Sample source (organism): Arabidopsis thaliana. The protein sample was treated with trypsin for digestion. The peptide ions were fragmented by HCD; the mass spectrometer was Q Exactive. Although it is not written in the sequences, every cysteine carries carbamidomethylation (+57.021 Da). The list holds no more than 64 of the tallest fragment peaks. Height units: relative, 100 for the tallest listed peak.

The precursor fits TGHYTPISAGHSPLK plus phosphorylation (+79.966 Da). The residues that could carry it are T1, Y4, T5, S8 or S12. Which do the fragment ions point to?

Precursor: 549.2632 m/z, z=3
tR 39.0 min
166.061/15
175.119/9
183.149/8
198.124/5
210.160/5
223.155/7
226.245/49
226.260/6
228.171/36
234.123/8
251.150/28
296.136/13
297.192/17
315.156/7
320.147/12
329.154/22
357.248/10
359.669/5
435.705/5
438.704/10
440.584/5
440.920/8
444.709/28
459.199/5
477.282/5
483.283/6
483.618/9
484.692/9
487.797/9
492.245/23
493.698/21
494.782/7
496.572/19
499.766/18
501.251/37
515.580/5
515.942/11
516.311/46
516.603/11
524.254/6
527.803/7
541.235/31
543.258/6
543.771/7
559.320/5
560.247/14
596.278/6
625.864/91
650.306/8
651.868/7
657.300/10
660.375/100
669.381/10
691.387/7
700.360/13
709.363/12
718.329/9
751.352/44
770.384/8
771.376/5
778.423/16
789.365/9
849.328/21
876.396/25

TGHYTPISAGHS[Phospho]PLK, modified at S12. The modification must be on S12, not on S8, to fit y4 at 524.254, y6 at 718.329 and y7 at 789.365. Placement on S12 fits b6²⁺ at 329.154, b5 at 560.247 and y8 at 876.396; placement on T5 does not. Ion(s) b6²⁺ at 329.154, b5 at 560.247 and y8 at 876.396: match for S12, no match for Y4.

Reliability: high, 99%
Fragment ions: 296.136 (b3); 320.147 (b6-H2O²⁺); 329.154 (b6²⁺); 357.248 (y3); 359.669 (y6²⁺); 438.704 (y8²⁺); 459.199 (b4); 494.782 (y10-H3PO4²⁺); 496.572 (y13³⁺); 515.580 (y14³⁺); 516.603 (prec-H3PO4³⁺); 524.254 (y4); 543.258 (prec-H2O³⁺); 543.771 (y10²⁺); 560.247 (b5); 596.278 (b12-H3PO4²⁺); 657.300 (b6); 691.387 (y7-H3PO4); 718.329 (y6); 770.384 (b7); 778.423 (y8-H3PO4); 789.365 (y7); 876.396 (y8)